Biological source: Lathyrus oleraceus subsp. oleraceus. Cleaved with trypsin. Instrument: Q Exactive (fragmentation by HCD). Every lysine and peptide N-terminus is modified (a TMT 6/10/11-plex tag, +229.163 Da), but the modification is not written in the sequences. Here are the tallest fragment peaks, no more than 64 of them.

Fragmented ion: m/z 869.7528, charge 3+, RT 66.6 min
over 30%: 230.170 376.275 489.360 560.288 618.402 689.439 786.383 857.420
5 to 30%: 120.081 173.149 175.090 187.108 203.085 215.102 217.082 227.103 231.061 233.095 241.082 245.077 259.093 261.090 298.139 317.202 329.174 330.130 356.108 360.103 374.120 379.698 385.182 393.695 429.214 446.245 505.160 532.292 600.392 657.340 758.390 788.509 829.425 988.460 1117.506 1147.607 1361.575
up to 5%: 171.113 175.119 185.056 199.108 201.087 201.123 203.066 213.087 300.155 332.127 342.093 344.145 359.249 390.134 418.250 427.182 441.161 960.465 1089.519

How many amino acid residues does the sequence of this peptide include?
Residue count: 19.

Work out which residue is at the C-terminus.
That is lysine (K).

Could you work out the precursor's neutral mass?
Multiplying (m/z − 1.00728) by 3 gives a neutral mass of 2606.237 Da.

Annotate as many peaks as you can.
376.275 = y1; 489.360 = y2; 618.402 = y3; 689.439 = y4; 788.509 = y5; 1147.607 = y8; 317.202 = b1; 446.245 = b2; 560.288 = b3; 657.340 = b4; 786.383 = b5; 857.420 = b6; 988.460 = b7; 1117.506 = b8; 1361.575 = b10; 359.249 = y1-NH3; 600.392 = y3-H2O; 418.250 = a2; 532.292 = a3; 758.390 = a5; 829.425 = a6; 960.465 = a7; 171.113 = int(VA); 175.090 = int(AM-CO); 187.108 = int(DV-CO); 199.108 = int(PE-CO); 201.087 = int(EA); 203.066 = int(DD-CO); 203.085 = int(AM); 215.102 = int(DV); 217.082 = int(ED-CO); 227.103 = int(PE); 231.061 = int(DD); 233.095 = int(ME-CO); 241.082 = int(EE-H2O); 245.077 = int(ED); 259.093 = int(EE); 261.090 = int(ME); 298.139 = int(PEA); 300.155 = int(EVA); 330.130 = int(DVD); 332.127 = int(EAM); 342.093 = int(DDE-H2O); 344.145 = int(EDV); 356.108 = int(EED-H2O); 360.103 = int(DDE); 374.120 = int(EED); 390.134 = int(MEE); 505.160 = int(MEED); 230.170 = cleaved tag

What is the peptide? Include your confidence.
  SENPEAMEEDVDDEVAEIK, 0.99

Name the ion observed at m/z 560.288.
Assignment for m/z 560.288: b3, i.e. the first 3 residues (SEN), charge 1+.

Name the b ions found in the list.
b1, b2, b3, b4, b5, b6, b7, b8 and b10.

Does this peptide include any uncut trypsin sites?
No missed sites.

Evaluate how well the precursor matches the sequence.
m/z (calc) = 869.7510; error = +2.1 ppm.